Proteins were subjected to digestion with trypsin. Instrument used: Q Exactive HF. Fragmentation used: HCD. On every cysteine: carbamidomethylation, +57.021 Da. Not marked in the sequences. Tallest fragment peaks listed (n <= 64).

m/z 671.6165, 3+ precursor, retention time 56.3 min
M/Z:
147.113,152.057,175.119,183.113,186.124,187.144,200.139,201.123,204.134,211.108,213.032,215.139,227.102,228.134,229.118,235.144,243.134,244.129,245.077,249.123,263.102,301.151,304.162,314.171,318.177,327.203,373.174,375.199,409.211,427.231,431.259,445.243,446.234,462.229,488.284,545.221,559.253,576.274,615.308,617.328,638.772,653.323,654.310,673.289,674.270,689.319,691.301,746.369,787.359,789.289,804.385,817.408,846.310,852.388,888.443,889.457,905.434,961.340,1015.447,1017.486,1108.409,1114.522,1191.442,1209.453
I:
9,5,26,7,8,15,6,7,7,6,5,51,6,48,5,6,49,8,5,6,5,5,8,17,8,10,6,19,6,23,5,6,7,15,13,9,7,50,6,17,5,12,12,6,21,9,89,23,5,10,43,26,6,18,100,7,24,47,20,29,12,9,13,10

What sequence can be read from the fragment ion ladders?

A precursor at m/z 671.6165 with charge 3+ means a neutral mass of 2011.828 Da.

Stepping through the y ions from the C-terminus, beginning from water plus a proton (19.018):
y1 175.119: +156.101 = R
y2 304.162: +129.043 = E
y4 462.229: +158.067 = perhaps A + S, or G + T (order unknown)
y5 576.274: +114.045 = N
y6 691.301: +115.027 = D
y7 804.385: +113.084 = L/I
y8 905.434: +101.049 = T
Difference between MH+ and the last y ion: 1107.40 = residues not identified by this step

b ions: N-terminus first, starting mass one proton (1.007):
b2 244.129: +243.122 = perhaps D + K, or R + S (order unknown)
b3 373.174: +129.045 = E
b5 545.221: +172.047 = perhaps D + G (order unknown)
b6 674.270: +129.049 = E
b7 789.289: +115.019 = D
b8 846.310: +57.021 = G
b9 961.340: +115.030 = D
b10 1108.409: +147.069 = F
b11 1209.453: +101.044 = T

These singly charged ions give only part of the sequence: {243.122}E{172.047}EDGDFTLDN{158.067}ER. L is written for L/I.

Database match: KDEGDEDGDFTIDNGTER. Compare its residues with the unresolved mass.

Gap 243.122 -> KD (243.122)
Gap 172.047 -> GD (172.048)
Gap 158.067 -> GT (158.069)
Its calculated mass is 2011.824 Da, and the precursor gives 2011.828.

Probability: 99%
Labelled peaks: 691.301 = y6, 576.274 = y5, 961.340 = b9, 804.385 = y7, 175.119 = y1, 905.434 = y8, 674.270 = b6, 462.229 = y4, 1191.442 = b11-18, 1108.409 = b10, 1209.453 = b11, 789.289 = b7, 545.221 = b5, 304.162 = y2, 244.129 = b2, 559.253 = y5-17, 673.289 = y6-18, 846.310 = b8, 373.174 = b3, 227.102 = b2-17, 787.359 = y7-17